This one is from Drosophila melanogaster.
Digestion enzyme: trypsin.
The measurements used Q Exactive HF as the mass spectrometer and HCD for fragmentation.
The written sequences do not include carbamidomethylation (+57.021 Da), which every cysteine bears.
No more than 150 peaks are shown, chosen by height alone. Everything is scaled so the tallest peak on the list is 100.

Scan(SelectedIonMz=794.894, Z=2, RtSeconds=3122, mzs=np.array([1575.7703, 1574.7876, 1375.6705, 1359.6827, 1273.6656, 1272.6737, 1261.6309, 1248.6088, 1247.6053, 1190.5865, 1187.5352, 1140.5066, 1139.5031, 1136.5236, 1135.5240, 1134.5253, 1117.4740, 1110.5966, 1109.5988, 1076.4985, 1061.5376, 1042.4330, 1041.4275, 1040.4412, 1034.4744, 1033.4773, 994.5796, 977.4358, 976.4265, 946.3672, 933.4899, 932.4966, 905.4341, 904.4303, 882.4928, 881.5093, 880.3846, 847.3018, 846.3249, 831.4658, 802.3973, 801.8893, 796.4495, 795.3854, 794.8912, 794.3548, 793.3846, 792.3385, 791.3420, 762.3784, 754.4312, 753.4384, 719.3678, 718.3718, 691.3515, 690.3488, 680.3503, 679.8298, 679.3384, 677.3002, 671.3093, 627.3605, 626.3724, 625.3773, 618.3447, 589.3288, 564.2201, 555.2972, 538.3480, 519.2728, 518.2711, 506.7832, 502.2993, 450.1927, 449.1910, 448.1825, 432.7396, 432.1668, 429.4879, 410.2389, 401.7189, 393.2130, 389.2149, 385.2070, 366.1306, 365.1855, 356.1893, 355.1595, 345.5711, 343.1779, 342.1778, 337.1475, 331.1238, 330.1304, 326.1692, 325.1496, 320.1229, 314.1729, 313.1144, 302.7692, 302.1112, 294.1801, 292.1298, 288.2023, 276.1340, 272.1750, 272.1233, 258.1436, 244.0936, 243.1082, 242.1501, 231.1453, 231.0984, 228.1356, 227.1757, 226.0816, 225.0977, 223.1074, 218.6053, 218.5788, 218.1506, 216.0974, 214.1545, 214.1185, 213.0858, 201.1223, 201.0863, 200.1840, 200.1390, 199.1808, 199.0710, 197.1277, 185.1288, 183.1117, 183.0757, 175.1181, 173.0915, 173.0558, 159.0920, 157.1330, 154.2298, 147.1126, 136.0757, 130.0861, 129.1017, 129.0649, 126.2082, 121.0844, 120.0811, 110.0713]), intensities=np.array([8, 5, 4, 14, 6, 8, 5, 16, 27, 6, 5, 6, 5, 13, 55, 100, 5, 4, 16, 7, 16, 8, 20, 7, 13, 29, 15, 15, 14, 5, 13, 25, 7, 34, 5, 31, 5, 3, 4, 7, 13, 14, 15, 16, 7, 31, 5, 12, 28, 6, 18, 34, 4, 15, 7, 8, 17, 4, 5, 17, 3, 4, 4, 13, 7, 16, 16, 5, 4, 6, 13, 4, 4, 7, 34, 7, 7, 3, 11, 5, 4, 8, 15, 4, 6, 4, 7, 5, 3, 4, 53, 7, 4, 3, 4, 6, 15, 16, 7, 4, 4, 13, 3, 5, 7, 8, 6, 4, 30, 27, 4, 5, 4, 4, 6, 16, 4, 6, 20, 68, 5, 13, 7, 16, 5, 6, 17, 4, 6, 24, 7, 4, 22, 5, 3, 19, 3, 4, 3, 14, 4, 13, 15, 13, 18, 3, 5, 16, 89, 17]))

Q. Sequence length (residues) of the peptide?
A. It has 13 residues.

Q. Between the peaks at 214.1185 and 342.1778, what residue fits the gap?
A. The distance between the peaks is 128.0593, which fits the residue mass of glutamine (Q), 128.0586.

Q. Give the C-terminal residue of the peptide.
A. The residue is arginine (R).

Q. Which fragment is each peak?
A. [(175.12, "y1"), (449.19, "y3"), (564.22, "y4"), (677.30, "y5"), (791.34, "y6"), (904.43, "y7"), (1033.48, "y8"), (1134.53, "y9"), (1247.61, "y10"), (1375.67, "y11"), (214.12, "b2"), (342.18, "b3"), (432.17, "y3-NH3"), (1117.47, "y9-NH3"), (679.34, "y11-H2O(2+)"), (679.83, "y11-NH3(2+)"), (325.15, "b3-NH3"), (794.89, "precursor(2+)"), (343.18, "b3 isotope"), (450.19, "y3 isotope"), (792.34, "y6 isotope"), (905.43, "y7 isotope"), (1034.47, "y8 isotope"), (1135.52, "y9 isotope"), (1136.52, "y9 2nd isotope"), (1248.61, "y10 isotope")]

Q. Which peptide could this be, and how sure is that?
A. VNQITELNLDNCR
P(correct): 0.99
Other possibilities: none close

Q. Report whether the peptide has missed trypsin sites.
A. No missed sites.

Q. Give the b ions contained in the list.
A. b2 and b3.